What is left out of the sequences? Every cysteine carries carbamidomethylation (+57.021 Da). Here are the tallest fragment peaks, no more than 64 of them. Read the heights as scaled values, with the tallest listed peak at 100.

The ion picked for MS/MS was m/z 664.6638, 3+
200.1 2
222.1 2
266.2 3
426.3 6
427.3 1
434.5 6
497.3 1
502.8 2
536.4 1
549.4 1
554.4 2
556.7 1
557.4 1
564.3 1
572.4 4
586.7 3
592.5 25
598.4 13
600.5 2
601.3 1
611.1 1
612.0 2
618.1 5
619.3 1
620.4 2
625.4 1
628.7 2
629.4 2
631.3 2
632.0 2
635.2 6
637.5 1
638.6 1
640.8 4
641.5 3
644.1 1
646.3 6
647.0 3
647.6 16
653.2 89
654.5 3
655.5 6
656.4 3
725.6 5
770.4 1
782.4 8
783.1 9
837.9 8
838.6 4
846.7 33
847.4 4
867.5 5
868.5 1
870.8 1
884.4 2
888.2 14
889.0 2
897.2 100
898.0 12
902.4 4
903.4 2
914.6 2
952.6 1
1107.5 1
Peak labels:
m/z 867.5: y8
m/z 618.1: y11^2+ +TEH
m/z 725.6: y13^2+ +NT
m/z 782.4: y14^2+ +N
m/z 846.7: y15^2+ +Q
m/z 897.2: y16^2+ +T
m/z 598.4: y16^3+
m/z 200.1: b2 +AQ
m/z 612.0: b11^2+
m/z 655.5: y6-H2O
m/z 888.2: y16-H2O^2+
m/z 592.5: y16-H2O^3+
m/z 554.4: b10-H2O^2+
m/z 914.6: b17-H2O^2+
m/z 837.9: y15-NH3^2+ or y15-H2O^2+
m/z 868.5: y8 iso1
Leading candidate: AQTQNNTTEHPPPTQISK (prob. 90%)
PTMs: none
Theoretical neutral mass: 1990.9708 Da
Intensity explained: 50%
Backbone bonds with an ion: 7 of 17
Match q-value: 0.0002
Neutral mass: 1990.970 Da
Residues the ladder does not order: A1-Q2, N6-T7, T8-H10, P12-K18

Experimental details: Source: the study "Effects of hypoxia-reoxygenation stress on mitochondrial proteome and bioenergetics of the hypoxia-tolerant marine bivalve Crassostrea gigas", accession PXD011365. The biological material was derived from Magallana gigas. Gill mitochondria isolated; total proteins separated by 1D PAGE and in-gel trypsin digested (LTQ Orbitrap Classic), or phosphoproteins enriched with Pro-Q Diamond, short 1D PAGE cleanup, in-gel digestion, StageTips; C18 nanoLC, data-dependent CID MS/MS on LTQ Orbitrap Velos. Conditions of this sample: material: gill mitochondria; extract: phosphoprotein-enriched mitochondrial proteins. The digesting enzyme was trypsin. Fragment tolerance: 0.5 m/z.